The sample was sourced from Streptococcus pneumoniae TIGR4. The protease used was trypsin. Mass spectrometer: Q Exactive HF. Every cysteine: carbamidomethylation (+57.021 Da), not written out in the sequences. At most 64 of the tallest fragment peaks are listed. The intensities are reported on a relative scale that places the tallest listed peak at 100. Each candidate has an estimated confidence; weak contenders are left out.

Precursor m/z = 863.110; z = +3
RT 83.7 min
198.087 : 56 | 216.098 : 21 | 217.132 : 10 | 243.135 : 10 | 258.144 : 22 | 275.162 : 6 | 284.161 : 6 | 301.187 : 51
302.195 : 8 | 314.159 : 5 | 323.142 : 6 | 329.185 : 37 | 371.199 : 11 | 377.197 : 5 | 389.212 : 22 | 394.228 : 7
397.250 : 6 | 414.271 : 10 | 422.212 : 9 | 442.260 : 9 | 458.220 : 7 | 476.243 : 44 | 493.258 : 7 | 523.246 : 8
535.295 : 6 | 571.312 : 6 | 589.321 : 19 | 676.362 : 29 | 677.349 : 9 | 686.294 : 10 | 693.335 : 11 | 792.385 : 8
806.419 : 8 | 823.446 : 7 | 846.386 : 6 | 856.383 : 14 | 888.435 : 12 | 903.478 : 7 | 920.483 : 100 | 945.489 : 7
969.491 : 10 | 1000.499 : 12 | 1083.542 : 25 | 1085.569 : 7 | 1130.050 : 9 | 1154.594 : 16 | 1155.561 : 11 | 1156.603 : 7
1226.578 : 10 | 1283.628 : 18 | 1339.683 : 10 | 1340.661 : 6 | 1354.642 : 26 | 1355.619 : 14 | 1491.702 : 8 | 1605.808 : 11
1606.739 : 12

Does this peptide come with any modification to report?
No modification to report.

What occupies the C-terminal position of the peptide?
K (lysine).

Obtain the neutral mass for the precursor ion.
Multiplying (m/z − 1.00728) by 3 gives a neutral mass of 2586.308 Da.

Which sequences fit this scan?
1. ASGLLEQLGLGGHAEAYPFSLSGGQK: 0.99

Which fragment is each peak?
198.087 b3-H2O | 216.098 b3 | 243.135 LE internal | 258.144 y2-NH3 | 301.187 a4 | 329.185 b4 | 389.212 y4 | 414.271 a5 | 442.260 b5 | 476.243 y5 | 571.312 b6 | 589.321 y6 | 676.362 y7 | 806.419 y8-NH3 | 823.446 y8 | 888.435 y18²⁺ | 920.483 y9 | 1000.499 y20-NH3²⁺ | 1083.542 y10 | 1154.594 y11 | 1283.628 y12 | 1354.642 y13 | 1491.702 y14

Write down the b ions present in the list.
b3, b4, b5 and b6.